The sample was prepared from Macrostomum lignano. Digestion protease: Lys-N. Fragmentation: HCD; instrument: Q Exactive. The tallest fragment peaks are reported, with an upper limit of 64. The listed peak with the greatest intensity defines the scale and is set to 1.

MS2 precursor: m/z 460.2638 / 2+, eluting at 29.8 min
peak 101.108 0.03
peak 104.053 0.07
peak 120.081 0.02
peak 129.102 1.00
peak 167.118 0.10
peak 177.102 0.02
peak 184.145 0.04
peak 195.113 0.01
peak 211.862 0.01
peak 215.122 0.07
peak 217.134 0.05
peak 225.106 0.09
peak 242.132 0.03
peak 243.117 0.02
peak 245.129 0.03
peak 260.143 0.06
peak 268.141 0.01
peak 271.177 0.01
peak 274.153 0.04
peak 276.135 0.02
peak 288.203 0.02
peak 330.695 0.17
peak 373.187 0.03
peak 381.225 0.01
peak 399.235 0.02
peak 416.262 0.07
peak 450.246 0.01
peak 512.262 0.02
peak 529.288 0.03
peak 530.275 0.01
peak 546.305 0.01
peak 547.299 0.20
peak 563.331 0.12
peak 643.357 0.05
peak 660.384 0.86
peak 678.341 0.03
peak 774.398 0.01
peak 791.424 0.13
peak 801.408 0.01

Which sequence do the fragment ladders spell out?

The precursor is at m/z 460.2638, its charge is 2+, and its neutral mass is 918.513 Da.

y ladder, starting at 19.018 for water plus a proton, read from the C-terminus:
y2 288.203: +269.185 = perhaps L/I + R (order unknown)
y3 416.262: +128.059 = Q
y4 563.331: +147.069 = F
y5 660.384: +97.053 = P
y6 791.424: +131.040 = M
Delta mass, final y ion to intact peptide (MH+): 128.10 = K

From these steps alone: KMPFQ[269.185 Da].

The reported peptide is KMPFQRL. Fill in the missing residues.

RL weighs 269.185, for the gap of 269.185.
Whole peptide: calculated 918.511 Da, measured 918.513.

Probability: 99%
Ions assigned: 288.203 y2, 416.262 y3, 563.331 y4, 660.384 y5, 330.695 y5 2+, 791.424 y6, 260.143 b2, 271.177 y2-NH3, 399.235 y3-NH3, 546.305 y4-NH3, 643.357 y5-NH3, 774.398 y6-NH3, 242.132 b2-H2O, 243.117 b2-NH3, 101.108 a1, 217.134 int PF-CO, 245.129 int PF, 276.135 int FQ, 373.187 int PFQ, 529.288 int PFQR, 104.053 imm. M, 120.081 imm. F